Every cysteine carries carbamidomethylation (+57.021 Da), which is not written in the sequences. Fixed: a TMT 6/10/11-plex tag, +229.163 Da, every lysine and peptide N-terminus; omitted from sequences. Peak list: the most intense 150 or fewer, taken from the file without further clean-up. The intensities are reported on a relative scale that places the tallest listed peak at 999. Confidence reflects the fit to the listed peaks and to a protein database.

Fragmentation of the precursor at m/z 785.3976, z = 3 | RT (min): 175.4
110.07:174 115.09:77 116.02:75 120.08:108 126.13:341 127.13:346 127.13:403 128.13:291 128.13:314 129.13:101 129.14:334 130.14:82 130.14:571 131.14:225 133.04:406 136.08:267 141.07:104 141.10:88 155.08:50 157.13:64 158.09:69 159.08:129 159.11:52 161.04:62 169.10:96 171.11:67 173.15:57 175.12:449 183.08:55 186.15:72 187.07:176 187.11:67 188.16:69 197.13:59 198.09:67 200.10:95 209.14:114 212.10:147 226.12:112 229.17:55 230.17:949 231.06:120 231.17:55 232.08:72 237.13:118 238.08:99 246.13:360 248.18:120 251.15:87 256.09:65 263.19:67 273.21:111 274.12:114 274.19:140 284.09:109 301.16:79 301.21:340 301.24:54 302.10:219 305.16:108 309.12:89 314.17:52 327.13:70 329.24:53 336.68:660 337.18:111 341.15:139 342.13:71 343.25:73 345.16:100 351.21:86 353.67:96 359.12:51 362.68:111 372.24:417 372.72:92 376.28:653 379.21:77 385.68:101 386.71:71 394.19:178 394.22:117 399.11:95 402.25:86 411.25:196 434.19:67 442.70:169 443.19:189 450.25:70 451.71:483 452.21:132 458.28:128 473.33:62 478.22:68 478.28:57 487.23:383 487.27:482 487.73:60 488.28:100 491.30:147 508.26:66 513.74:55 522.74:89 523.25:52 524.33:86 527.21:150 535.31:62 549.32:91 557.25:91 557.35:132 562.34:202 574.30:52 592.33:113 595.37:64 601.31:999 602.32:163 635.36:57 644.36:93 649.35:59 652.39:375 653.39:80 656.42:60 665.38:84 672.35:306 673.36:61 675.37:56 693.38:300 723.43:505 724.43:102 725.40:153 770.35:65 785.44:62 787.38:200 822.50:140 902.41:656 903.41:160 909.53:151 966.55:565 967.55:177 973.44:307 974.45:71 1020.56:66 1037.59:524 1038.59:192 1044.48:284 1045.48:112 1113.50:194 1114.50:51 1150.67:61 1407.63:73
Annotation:
110.07: Imm-H
126.13: reporter
127.13: reporter
127.13: reporter
128.13: reporter
128.13: reporter
129.13: reporter
129.14: reporter
130.14: reporter
130.14: reporter
131.14: reporter
133.04: Imm-C(cam)
158.09: y1-NH3
159.08: internal AD-CO
159.11: internal SV-CO
169.10: internal SV-H2O
171.11: internal VA
175.12: y1
187.07: internal AD
187.11: internal SV
200.10: internal AGA
209.14: internal HV-CO
230.17: whole tag
231.06: internal DD
231.17: whole tag M+1
232.08: internal AC
237.13: internal HV
246.13: internal CI-CO
251.15: internal LH
273.21: a1
274.12: internal CI
274.19: y2
301.21: b1
302.10: internal ADD
345.16: internal ACI
372.24: b2
379.21: internal GALH
394.22: y3-NH3
411.25: y3
487.27: b3
488.28: b3 M+1
524.33: y4
595.37: y5
601.31: b4
602.32: b4 M+1
635.36: y6-NH3
644.36: a5
652.39: y6
653.39: y6 M+1
672.35: b5
673.36: b5 M+1
723.43: y7
724.43: y7 M+1
770.35: b6-NH3
787.38: b6
822.50: y8
902.41: b7
903.41: b7 M+1
909.53: y9
966.55: y10
967.55: y10 M+1
973.44: b8
974.45: b8 M+1
1020.56: y11-NH3
1037.59: y11
1038.59: y11 M+1
1044.48: b9
1045.48: b9 M+1
1150.67: y12
Putative peptide: AADNADDAACIAGSVAGALHVR 99%
PTMs: only the fixed ones
Formula: C94[13C]4H161N30[15N]O34S
Error: +2.6 ppm
Intensity explained: 62%
Cleavages seen: 21 of 21
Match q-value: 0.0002
Protein's organism: Emiliania huxleyi

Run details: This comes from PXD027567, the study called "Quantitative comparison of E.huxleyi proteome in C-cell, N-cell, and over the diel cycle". The sample is from Emiliania huxleyi. Proteins were proteolysed with trypsin. Tandem mass spectra were obtained on Q Exactive HF by means of HCD fragmentation.